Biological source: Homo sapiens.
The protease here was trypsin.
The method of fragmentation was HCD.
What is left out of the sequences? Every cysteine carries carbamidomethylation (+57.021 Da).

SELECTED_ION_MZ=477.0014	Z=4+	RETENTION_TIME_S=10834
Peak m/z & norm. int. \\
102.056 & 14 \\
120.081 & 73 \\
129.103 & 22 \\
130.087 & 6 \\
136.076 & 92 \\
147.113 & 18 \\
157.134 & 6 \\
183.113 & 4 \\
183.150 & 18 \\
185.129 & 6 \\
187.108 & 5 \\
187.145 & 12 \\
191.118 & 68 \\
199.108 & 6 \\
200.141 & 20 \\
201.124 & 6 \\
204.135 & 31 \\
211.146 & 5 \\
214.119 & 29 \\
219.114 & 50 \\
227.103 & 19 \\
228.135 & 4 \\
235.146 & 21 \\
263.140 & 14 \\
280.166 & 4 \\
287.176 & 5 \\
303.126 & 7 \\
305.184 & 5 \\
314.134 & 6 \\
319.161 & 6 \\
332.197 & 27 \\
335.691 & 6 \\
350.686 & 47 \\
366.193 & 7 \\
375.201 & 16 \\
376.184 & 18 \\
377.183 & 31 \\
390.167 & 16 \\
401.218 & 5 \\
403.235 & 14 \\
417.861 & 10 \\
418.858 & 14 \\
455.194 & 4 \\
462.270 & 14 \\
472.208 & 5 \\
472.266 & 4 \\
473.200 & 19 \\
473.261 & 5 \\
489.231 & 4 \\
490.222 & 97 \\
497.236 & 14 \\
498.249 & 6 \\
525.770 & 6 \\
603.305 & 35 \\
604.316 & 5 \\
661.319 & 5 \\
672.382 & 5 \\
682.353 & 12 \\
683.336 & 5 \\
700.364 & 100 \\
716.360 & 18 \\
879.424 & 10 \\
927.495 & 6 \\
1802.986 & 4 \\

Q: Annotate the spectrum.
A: 102.056: imm E; 120.081: imm F; 129.103: y1-18; 130.087: y1-17; 136.076: imm Y; 147.113: y1; 157.134: LA-28 internal; 183.150: LP-28 internal; 185.129: LA internal; 187.108: y2-17; 191.118: a2; 199.108: PE-28 internal; 200.141: NL-28 internal; 204.135: y2; 211.146: LP internal; 214.119: VN internal; 219.114: b2; 227.103: PE internal; 228.135: NL internal; 235.146: YV-28 internal; 263.140: YV internal; 314.134: SPE internal; 319.161: y3; 332.197: b3; 350.686: y7^2; 376.184: y4; 377.183: YVN internal; 390.167: PEY internal; 403.235: b4; 473.200: y5-17; 489.231: PEYV internal; 490.222: y5; 497.236: PINGN(deam) internal; 603.305: y6; 683.336: y7-17; 700.364: y7; 716.360: b7; 879.424: b8; 927.495: y9

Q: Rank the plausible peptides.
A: AFLASPEYVNLPINGN(deam)GK, near certain, 98%

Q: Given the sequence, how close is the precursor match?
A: Calc. m/z 476.9993, error +4.5 ppm.

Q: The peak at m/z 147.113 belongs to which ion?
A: The annotation at m/z 147.113 is y1, which stands for the last residue (K), charge 1+.

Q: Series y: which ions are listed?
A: y1, y2, y3, y4, y5, y6, y7 and y9.

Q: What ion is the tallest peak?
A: m/z 700.364 is identified as y7, representing the last 7 residues (PINGNGK), charge 1+.